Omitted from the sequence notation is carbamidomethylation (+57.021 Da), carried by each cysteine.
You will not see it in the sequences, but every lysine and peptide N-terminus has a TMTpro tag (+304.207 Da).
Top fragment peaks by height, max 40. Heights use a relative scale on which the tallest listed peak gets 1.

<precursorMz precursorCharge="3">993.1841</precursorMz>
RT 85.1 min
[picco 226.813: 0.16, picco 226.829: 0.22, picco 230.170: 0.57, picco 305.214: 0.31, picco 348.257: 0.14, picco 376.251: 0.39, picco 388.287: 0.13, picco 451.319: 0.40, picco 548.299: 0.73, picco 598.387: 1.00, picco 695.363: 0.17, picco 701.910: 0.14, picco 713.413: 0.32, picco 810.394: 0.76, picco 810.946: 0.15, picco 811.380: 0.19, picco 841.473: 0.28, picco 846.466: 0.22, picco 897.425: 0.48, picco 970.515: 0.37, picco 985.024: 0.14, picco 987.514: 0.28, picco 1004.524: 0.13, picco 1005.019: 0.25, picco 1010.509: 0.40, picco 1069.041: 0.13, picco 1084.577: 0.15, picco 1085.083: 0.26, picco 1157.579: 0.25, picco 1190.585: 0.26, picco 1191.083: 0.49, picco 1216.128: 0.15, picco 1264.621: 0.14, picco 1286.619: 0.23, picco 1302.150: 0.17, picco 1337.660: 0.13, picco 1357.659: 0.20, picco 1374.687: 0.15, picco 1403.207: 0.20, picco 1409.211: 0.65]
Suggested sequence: AGDFDSLFEASMKEQDFK
Probability correct: 99%
Modifications: only the fixed ones; Chemical formula: C115[13C]21H208N24[15N]6O41S; Explained intensity: 76%; Protein: Small ribosomal subunit protein bS1 (rpsA, Q6MP05); Location: 36-53; Neutral mass: 2976.530 Da
Explained peaks: y1 (451.319), y2 (598.387), y3 (713.413), y4 (841.473), y5 (970.515), y6^2 (701.910), y8^2 (810.946), y9^2 (846.466), y13^2 (1084.577), b1 (376.251), b3 (548.299), b4 (695.363), b5 (810.394), b6 (897.425), b7 (1010.509), b8 (1157.579), b9 (1286.619), b10 (1357.659), b13^2 (1004.524), b14^2 (1069.041), b16^2 (1190.585), y16-17^2 (1264.621), a1 (348.257), precursor-17^3 (987.514), cleaved tag (305.214), b13^2 13C (1005.019), y13^2 13C (1085.083), b16^2 13C (1191.083)

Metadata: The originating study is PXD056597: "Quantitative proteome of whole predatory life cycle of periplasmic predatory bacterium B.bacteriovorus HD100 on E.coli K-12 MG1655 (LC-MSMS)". Sample source (organism): Bdellovibrio bacteriovorus HD100. Sample conditions: strain: HD100 and K-12 MG1655; material: cell pellet; genotype: wild type; medium: Ca/HEPES buffer. The peptides result from digestion with trypsin. Tandem mass spectra were obtained on Orbitrap Fusion Lumos.